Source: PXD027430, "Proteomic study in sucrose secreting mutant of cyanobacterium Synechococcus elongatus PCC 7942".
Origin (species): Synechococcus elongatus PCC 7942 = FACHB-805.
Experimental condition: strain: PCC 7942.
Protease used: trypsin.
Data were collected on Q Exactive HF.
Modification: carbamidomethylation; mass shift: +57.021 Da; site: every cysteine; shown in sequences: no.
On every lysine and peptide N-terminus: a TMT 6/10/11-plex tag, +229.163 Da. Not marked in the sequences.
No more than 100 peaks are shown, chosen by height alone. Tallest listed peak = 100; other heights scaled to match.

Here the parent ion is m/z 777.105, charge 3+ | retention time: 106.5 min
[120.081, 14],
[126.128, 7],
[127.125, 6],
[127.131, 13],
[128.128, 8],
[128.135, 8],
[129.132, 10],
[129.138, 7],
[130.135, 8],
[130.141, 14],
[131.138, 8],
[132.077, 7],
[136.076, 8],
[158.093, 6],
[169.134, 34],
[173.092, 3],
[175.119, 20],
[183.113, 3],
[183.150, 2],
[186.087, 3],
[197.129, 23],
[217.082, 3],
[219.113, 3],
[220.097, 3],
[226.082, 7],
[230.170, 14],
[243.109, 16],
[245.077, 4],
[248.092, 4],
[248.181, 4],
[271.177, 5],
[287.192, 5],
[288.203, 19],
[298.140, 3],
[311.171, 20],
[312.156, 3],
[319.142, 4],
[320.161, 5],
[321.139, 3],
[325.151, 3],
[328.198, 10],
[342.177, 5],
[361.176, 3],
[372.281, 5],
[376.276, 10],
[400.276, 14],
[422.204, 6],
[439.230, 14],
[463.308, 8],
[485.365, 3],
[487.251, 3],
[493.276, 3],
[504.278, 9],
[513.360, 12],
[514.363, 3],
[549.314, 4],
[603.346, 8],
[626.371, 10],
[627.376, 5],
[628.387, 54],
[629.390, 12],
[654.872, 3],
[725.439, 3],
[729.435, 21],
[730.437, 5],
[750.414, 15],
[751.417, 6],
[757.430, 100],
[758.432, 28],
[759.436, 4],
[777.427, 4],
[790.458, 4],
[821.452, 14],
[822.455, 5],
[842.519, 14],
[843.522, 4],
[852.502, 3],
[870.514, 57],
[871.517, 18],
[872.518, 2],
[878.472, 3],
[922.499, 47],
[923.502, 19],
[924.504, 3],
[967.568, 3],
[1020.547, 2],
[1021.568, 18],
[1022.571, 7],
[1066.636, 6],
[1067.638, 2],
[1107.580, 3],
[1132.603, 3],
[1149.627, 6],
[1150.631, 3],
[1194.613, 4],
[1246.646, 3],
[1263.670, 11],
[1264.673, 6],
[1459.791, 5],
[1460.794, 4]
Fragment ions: 175.119 is y1 +R, 288.203 is y2 +L, 504.278 is y4 +SE, 603.346 is y5 +V, 750.414 is y6 +F, 821.452 is y7 +A, 922.499 is y8 +T, 1021.568 is y9 +V, 1149.627 is y10 +Q, 1263.670 is y11 +N, 1459.791 is y13 +PV, 287.192 is b1 +G, 400.276 is b2 +L, 513.360 is b3 +I, 628.387 is b4 +D, 757.430 is b5 +E, 870.514 is b6 +I, 967.568 is b7 +P, 1066.636 is b8 +V, 158.093 is y1-NH3, 271.177 is y2-NH3, 487.251 is y4-NH3, 1132.603 is y10-NH3, 1246.646 is y11-NH3, 852.502 is b6-H2O, 372.281 is a2, 485.365 is a3, 729.435 is a5, 842.519 is a6, 169.134 is int. PV-CO, 173.092 is int. TA, 197.129 is int. PV, 217.082 is int. SE, 219.113 is int. AF, 243.109 is int. NQ, 245.077 is int. DE, 311.171 is int. PVN, 320.161 is int. TAF, 342.177 is int. VNQ, 439.230 is int. PVNQ, 120.081 is imm(F), 230.170 is cleaved tag, 126.128 is tag reporter, 127.125 is tag reporter, 127.131 is tag reporter, 128.128 is tag reporter, 128.135 is tag reporter, 129.132 is tag reporter, 129.138 is tag reporter, 130.135 is tag reporter, 130.141 is tag reporter, 131.138 is tag reporter, 514.363 is b3 M+1, 629.390 is b4 M+1, 730.437 is a5 M+1, 751.417 is y6 M+1, 758.432 is b5 M+1, 759.436 is b5 M+2, 822.455 is y7 M+1, 843.522 is a6 M+1, 871.517 is b6 M+1, 872.518 is b6 M+2, 923.502 is y8 M+1, 924.504 is y8 M+2, 1022.571 is y9 M+1, 1067.638 is b8 M+1, 1150.631 is y10 M+1, 1264.673 is y11 M+1, 1460.794 is y13 M+1
What it could be: {"GLIDEIPVNQVTAFVSELR": "secure, 99%"}
Elemental formula: C102[13C]4H174N25[15N]O32 | Calculated mass: 2328.2892 Da | Explained intensity: 86% | Backbone bonds with an ion: 17 of 18 | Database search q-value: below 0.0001 | Neutral mass: 2328.293 Da